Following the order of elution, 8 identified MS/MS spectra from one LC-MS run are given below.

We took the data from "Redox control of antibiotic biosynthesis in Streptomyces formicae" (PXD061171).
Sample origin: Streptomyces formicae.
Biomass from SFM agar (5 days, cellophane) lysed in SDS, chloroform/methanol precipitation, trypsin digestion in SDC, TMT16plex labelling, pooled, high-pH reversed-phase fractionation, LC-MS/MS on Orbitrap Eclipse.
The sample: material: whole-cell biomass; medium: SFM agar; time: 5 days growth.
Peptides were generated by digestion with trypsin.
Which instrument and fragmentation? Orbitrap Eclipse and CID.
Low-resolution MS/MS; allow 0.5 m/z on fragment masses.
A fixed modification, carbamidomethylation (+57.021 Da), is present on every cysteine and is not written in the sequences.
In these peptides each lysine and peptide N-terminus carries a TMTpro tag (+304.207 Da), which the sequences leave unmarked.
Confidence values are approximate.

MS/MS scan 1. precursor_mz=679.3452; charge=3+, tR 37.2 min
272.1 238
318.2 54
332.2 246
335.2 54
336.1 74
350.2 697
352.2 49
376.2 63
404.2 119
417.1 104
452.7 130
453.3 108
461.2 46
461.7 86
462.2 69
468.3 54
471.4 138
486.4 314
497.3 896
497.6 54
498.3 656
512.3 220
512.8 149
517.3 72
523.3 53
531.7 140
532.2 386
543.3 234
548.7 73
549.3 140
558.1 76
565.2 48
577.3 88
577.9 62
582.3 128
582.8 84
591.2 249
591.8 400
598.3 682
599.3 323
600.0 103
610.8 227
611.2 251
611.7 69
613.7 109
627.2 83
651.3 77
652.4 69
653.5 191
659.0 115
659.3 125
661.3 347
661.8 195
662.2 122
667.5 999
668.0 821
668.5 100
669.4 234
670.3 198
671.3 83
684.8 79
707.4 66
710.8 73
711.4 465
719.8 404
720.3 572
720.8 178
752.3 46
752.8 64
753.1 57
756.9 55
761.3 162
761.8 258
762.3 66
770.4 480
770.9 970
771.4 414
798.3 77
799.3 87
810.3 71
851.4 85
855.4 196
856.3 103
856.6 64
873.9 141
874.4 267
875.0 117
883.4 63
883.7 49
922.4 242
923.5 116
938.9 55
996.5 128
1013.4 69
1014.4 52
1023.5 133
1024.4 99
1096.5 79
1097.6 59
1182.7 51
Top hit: AETTGSATGTGEATPQPR (high, 99%)
Molecular formula: C77[13C]7H139N23[15N]2O33
Calculated mass: 2035.0143 Da
Share of listed intensity explained: 29%
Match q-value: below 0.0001
Source protein: Putative metal ion transport protein (KY5_5134, A0A291QEW8)
Assigned peaks: 497.3 -> y4+, 598.3 -> y5+, 720.3 -> b13++, 770.4 -> b14++, 599.3 -> y5+ iso1, 591.2 -> b10++, 922.4 -> b7+, 272.1 -> y2+, 669.4 -> y6+, 610.8 -> b11-H2O++, 855.4 -> y8+, 873.9 -> b16-H2O++, 1023.5 -> b8+, 582.3 -> b10-H2O++, 923.5 -> b7+ iso1, 856.3 -> y8+ iso1, 1024.4 -> b8+ iso1, 851.4 -> b6+, 651.3 -> y6-H2O+, 798.3 -> y7+, 1013.4 -> y10+, 707.4 -> b4+, 376.2 -> b1+, 335.2 -> y6++, 1014.4 -> y10+ iso1

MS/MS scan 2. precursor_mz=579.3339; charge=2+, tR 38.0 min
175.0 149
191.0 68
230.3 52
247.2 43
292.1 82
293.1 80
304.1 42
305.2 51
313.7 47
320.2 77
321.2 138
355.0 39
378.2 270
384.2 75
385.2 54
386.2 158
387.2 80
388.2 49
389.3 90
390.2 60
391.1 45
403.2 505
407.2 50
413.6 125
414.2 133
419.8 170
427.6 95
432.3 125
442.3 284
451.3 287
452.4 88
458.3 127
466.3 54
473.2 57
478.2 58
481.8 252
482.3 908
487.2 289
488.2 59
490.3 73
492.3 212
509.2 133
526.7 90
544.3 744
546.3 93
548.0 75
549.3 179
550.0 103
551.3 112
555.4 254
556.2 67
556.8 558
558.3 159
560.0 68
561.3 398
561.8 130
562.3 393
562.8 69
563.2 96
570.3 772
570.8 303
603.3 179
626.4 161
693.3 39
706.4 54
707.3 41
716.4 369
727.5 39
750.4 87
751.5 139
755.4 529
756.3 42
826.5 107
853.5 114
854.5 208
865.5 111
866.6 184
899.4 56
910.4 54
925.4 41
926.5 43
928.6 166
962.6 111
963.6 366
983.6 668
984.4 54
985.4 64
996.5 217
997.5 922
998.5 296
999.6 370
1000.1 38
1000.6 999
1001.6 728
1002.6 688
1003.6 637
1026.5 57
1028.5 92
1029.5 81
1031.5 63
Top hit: HLAEVER (fairly high, 95%)
Molecular formula: C44[13C]7H85N13[15N]2O15
Calculated mass: 1156.6525 Da
Share of listed intensity explained: 23%
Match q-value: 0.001
Assigned peaks: 570.3 -> precursor-H2O++, 983.6 -> b6+, 755.4 -> b4+, 403.2 -> y3+, 716.4 -> y6+, 442.3 -> b1+, 555.4 -> b2+, 854.5 -> b5+, 603.3 -> y5+, 626.4 -> b3+, 386.2 -> y3-NH3+, 175.0 -> y1+, 414.2 -> a1+, 826.5 -> a5+, 984.4 -> b6+ iso1, 756.3 -> b4+ iso1, 304.1 -> y2+

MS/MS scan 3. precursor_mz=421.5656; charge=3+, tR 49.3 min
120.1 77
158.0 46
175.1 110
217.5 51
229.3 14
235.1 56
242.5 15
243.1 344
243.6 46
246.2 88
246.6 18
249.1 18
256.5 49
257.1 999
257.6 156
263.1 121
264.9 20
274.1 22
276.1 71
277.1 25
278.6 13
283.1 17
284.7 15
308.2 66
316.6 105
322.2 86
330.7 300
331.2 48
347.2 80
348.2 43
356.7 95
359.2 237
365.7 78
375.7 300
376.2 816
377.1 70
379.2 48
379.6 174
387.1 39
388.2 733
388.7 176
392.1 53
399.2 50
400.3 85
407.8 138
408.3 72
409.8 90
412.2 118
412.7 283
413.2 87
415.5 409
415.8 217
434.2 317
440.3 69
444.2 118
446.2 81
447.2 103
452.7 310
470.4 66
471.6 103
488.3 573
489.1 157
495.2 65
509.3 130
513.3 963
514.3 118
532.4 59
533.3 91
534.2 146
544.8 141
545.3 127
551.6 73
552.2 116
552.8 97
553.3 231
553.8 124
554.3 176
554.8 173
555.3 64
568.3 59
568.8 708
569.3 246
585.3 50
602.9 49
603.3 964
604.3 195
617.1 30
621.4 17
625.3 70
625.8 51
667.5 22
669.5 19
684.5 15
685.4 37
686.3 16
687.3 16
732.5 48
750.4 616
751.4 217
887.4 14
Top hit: AHFDEIAR (high, 99%)
Molecular formula: C50[13C]7H88N14[15N]2O16
Calculated mass: 1261.6740 Da
Share of listed intensity explained: 55%
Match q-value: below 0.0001
Source protein: Methyltransferase type 11 domain-containing protein (KY5_5148, A0A291QF76)
Assigned peaks: 257.1 -> b2++, 603.3 -> y5+, 513.3 -> b2+, 376.2 -> b1+, 388.2 -> b4++, 750.4 -> y6+, 488.3 -> y4+, 415.5 -> precursor-H2O+++, 452.7 -> b5++, 330.7 -> b3++, 375.7 -> y6++, 359.2 -> y3+, 751.4 -> y6+ iso1, 604.3 -> y5+ iso1, 489.1 -> y4+ iso1, 544.8 -> b7++, 509.3 -> b6++, 514.3 -> b2+ iso1, 175.1 -> y1+, 246.2 -> y2+, 120.1 -> imm(F), 377.1 -> b1+ iso1, 585.3 -> y5-H2O+, 158.0 -> y1-NH3+, 887.4 -> y7+

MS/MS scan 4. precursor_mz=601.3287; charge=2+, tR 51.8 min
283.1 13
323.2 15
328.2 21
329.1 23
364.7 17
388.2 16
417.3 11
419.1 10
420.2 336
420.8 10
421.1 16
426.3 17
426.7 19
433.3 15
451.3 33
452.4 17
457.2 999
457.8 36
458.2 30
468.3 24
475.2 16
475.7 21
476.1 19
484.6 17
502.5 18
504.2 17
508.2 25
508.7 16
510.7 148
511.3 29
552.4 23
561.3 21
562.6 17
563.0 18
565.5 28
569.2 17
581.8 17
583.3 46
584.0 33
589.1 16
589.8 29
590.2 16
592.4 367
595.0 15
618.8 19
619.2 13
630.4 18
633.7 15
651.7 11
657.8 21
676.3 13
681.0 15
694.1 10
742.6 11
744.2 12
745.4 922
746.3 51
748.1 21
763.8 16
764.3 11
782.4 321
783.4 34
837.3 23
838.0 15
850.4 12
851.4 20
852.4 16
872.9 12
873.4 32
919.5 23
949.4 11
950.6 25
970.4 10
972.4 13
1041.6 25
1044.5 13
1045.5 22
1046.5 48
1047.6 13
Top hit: DPLDPAGGR (fairly high, 85%)
Molecular formula: C45[13C]7H85N13[15N]2O17
Calculated mass: 1200.6423 Da
Share of listed intensity explained: 67%
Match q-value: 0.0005
Source protein: Carrier domain-containing protein (KY5_2298c, A0A291Q723)
Assigned peaks: 457.2 -> y5+, 745.4 -> b4+, 592.4 -> precursor-H2O++, 420.2 -> b1+, 782.4 -> y8+, 746.3 -> b4+ iso1, 783.4 -> y8+ iso1

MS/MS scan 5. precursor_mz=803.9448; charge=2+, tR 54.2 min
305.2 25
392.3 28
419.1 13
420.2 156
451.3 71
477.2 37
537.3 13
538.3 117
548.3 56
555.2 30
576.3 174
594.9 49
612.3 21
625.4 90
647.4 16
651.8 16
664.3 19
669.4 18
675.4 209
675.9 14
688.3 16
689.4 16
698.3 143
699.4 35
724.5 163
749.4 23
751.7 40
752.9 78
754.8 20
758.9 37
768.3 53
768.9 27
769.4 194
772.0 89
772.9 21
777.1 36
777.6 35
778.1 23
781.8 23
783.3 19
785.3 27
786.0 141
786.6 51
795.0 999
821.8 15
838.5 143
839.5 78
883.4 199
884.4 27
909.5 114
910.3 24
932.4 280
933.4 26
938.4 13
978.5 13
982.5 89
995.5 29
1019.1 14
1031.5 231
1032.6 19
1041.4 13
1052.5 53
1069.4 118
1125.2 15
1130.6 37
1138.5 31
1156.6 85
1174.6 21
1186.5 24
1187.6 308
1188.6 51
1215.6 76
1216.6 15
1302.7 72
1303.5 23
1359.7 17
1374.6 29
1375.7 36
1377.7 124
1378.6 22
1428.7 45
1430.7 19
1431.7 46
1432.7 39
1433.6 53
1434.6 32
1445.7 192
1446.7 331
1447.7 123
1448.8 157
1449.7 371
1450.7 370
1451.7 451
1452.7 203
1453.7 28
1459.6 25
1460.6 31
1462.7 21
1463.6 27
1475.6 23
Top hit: DGVVYACSK (high, 99%)
Molecular formula: C58[13C]14H117N13[15N]4O21S
Calculated mass: 1605.8682 Da
Share of listed intensity explained: 44%
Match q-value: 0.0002
Source protein: Serine/threonine-protein kinase AfsK (KY5_3525c, A0A291QAN7)
Assigned peaks: 795.0 -> precursor-H2O++, 1187.6 -> y8+, 932.4 -> y5+, 1031.5 -> y6+, 675.4 -> b4+, 769.4 -> y4+, 576.3 -> b3+, 420.2 -> b1+, 838.5 -> b5+, 698.3 -> y3+, 1069.4 -> b7+, 538.3 -> y2+, 909.5 -> b6+, 1156.6 -> b8+, 839.5 -> b5+ iso1, 451.3 -> y1+, 548.3 -> a3+, 1188.6 -> y8+ iso1, 1130.6 -> y7+, 477.2 -> b2+, 699.4 -> y3+ iso1, 1138.5 -> b8-H2O+, 392.3 -> a1+, 933.4 -> y5+ iso1, 910.3 -> b6+ iso1, 1032.6 -> y6+ iso1

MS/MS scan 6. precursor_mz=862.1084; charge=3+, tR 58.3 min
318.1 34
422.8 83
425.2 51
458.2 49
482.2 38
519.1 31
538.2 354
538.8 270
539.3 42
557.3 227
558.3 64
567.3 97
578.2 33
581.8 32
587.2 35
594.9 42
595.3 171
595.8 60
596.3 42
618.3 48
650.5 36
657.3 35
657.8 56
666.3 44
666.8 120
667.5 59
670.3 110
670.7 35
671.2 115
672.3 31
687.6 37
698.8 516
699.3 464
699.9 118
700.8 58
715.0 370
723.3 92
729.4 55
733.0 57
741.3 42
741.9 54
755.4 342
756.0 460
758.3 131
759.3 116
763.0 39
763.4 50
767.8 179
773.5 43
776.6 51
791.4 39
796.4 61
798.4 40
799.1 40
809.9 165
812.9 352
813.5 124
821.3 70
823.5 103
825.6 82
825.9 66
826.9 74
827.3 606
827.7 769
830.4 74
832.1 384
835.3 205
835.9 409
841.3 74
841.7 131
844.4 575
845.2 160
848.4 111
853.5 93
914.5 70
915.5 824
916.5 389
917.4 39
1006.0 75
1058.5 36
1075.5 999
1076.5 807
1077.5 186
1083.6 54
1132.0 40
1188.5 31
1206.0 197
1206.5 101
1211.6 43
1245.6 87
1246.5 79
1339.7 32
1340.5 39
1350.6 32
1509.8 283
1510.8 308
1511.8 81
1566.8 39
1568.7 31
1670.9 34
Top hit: GPDQAAAPAQQGLPGYSNPEGVR (high, 99%)
Molecular formula: C105[13C]7H175N31[15N]2O37
Calculated mass: 2583.3002 Da
Share of listed intensity explained: 51%
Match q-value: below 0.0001
Source protein: Membrane protein (KY5_4677, A0A291QE36)
Assigned peaks: 1075.5 -> y10+, 915.5 -> b7+, 1076.5 -> y10+ iso1, 844.4 -> b6+, 698.8 -> b12++, 835.9 -> y16++, 916.5 -> b7+ iso1, 832.1 -> b15++, 538.2 -> y10++, 755.4 -> b13++ or b5-H2O+, 1510.8 -> b13+ iso1, 1509.8 -> b13+, 557.3 -> y5+, 1206.0 -> b22++, 845.2 -> b6+ iso1, 758.3 -> y7+, 671.2 -> y6+, 670.3 -> b11++, 823.5 -> b15-H2O++, 1245.6 -> y12+, 422.8 -> b6++, 1246.5 -> y12+ iso1, 558.3 -> y5+ iso1, 1083.6 -> b9+, 773.5 -> b5+, 1211.6 -> b10+, 594.9 -> y11++, 741.3 -> y7-NH3+, 1058.5 -> y10-NH3+, 1339.7 -> b11+, 672.3 -> y6+ iso1

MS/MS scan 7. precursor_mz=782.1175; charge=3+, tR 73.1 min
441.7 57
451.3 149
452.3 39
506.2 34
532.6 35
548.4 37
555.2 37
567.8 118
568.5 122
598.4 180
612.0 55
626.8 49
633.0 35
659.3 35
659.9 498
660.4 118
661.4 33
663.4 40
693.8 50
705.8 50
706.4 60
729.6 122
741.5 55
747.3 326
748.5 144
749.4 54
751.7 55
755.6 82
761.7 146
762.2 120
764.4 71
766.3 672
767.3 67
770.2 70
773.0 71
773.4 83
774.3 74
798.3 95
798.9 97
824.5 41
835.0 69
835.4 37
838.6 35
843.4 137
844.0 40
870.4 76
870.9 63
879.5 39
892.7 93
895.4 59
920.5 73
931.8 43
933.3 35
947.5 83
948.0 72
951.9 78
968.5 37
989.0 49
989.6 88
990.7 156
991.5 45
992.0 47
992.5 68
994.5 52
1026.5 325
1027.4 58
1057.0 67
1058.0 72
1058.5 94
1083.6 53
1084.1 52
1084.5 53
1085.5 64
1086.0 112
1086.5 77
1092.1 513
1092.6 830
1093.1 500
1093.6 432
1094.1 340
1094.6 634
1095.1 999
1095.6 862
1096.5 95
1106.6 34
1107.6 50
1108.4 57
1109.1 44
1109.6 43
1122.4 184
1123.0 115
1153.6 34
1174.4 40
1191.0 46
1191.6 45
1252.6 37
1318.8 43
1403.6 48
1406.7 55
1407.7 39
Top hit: GGSYELDLTISRPTVK (fairly high, 90%)
Molecular formula: C92[13C]14H176N22[15N]4O32
Calculated mass: 2343.3295 Da
Share of listed intensity explained: 11%
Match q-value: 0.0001
Source protein: Htaa domain-containing protein (KY5_2269c, A0A291Q726)
Assigned peaks: 659.9 -> y9++, 1026.5 -> b7+, 451.3 -> y1+, 798.9 -> b12++, 798.3 -> b5+, 947.5 -> b15++, 1027.4 -> b7+ iso1, 991.5 -> y6+, 1318.8 -> y9+, 452.3 -> y1+ iso1, 506.2 -> b3+

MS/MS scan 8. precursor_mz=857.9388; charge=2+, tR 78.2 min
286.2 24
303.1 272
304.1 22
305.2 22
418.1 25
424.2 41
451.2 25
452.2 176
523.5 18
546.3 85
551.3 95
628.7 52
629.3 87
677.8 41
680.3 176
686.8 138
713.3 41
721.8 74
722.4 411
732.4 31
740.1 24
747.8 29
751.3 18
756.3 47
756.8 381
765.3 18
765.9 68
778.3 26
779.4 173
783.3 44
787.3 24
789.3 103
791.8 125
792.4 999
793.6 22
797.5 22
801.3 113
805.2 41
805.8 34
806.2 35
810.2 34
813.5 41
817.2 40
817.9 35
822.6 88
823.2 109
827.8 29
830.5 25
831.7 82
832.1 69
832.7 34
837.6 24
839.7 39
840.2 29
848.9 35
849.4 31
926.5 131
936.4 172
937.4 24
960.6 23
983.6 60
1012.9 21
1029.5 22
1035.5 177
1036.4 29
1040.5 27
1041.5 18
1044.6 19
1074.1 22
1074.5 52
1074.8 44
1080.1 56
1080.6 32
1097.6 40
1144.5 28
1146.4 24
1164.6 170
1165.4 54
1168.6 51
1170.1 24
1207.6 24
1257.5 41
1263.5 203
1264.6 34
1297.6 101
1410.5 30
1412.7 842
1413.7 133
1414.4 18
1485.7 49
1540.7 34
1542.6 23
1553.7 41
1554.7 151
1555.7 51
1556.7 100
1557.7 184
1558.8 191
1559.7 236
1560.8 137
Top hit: FVEVFGGGAEDQR (high, 99%)
Molecular formula: C70[13C]7H116N18[15N]2O24
Calculated mass: 1713.8647 Da
Share of listed intensity explained: 39%
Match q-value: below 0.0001
Source protein: Serine phosphatase RsbU, regulator of sigma subunit (KY5_5192, A0A291QEI0)
Assigned peaks: 1412.7 -> b11+, 303.1 -> y2+, 1263.5 -> y12+, 1035.5 -> y10+, 452.2 -> b1+, 680.3 -> b3+, 779.4 -> b4+, 936.4 -> y9+, 1164.6 -> y11+, 1413.7 -> b11+ iso1, 926.5 -> b5+, 789.3 -> y8+, 1297.6 -> b10+, 551.3 -> b2+, 983.6 -> b6+, 1165.4 -> y11+ iso1, 1168.6 -> b9+, 424.2 -> a1+, 1097.6 -> b8+, 848.9 -> precursor-H2O++, 1264.6 -> y12+ iso1, 1540.7 -> b12+, 732.4 -> y7+, 1036.4 -> y10+ iso1, 1040.5 -> b7+, 418.1 -> y3+, 286.2 -> y2-NH3+, 937.4 -> y9+ iso1, 1041.5 -> b7+ iso1